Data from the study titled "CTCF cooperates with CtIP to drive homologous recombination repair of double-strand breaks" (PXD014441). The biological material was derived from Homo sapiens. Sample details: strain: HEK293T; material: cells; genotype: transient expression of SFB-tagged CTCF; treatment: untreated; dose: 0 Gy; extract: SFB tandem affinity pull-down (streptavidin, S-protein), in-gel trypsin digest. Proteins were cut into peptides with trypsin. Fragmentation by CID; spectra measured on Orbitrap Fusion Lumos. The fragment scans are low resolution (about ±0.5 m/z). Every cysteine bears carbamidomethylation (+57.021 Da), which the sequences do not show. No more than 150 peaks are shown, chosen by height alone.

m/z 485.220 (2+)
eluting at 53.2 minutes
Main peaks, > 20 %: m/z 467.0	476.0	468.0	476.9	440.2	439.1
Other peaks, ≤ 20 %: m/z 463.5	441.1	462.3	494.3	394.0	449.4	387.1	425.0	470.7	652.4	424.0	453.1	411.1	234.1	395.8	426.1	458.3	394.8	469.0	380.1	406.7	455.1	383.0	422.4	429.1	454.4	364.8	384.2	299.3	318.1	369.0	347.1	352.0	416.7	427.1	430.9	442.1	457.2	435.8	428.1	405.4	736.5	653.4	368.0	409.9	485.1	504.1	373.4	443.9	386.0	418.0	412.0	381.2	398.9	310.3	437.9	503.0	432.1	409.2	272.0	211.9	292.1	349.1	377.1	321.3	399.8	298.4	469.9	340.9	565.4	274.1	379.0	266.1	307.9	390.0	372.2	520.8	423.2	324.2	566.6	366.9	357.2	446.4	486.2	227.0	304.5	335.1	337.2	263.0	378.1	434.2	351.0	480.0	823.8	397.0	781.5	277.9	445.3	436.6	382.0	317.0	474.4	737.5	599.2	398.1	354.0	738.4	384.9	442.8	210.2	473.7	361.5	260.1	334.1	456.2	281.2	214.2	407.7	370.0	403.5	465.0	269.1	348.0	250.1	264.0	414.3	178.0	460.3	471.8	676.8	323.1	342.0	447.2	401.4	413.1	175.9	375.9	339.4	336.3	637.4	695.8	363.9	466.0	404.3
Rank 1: (+27.99)-CESAFLSK (90%)
Modified residues: formylation on the N-terminus; Chemical formula: C41H64N10O15S; Calculated mass: 968.4273 Da; Protein match: Large ribosomal subunit protein eL24 (RPL24, P83731); Position in protein: 36-43; Precursor neutral mass: 968.425 Da; Order taken from the database: C1-E2, S3-A4, S7-K8
Interpreted peaks:
234.1,y2
347.1,y3
494.3,y4
652.4,y6
318.1,b2
387.1,b3-H2O
653.4,y6 M+1